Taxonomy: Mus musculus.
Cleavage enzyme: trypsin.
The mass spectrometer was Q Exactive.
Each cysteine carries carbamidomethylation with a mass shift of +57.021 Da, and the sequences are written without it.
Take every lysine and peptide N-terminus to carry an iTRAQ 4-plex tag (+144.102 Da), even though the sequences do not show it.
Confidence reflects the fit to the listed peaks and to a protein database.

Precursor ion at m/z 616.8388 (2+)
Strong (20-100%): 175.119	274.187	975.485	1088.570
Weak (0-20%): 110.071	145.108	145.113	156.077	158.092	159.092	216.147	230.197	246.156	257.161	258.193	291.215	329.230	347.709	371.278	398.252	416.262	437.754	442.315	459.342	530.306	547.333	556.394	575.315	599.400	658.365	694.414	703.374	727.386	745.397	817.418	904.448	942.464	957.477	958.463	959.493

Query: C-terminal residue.
Arginine, written R.

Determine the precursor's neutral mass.
1231.663 Da, found by subtracting 1.00728 from the m/z and multiplying the difference by 2.

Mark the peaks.
  175.119 y(1) +R
  274.187 y(2) +V
  575.315 y(5) +SVD
  703.374 y(6) +Q
  817.418 y(7) +N
  904.448 y(8) +S
  975.485 y(9) +A
  258.193 b(1) +I
  329.230 b(2) +A
  416.262 b(3) +S
  530.306 b(4) +N
  658.365 b(5) +Q
  745.397 b(6) +S
  959.493 b(8) +VD
  158.092 y(1)-17
  257.161 y(2)-17
  957.477 y(9)-18
  958.463 y(9)-17
  398.252 b(3)-18
  727.386 b(6)-18
  942.464 b(8)-17
  230.197 a(1)
  145.108 tag ion

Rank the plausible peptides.
IASNQSVDVR (confident)

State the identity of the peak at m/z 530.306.
m/z 530.306 is b(4): the first 4 residues (IASN), charge 1+.

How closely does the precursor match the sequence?
The deviation from the calculated m/z of 616.8394 is -1.0 ppm.

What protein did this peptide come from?
Polyprotein (F8TZM4), residues 18 to 27; number of other genes with the same peptide: 2.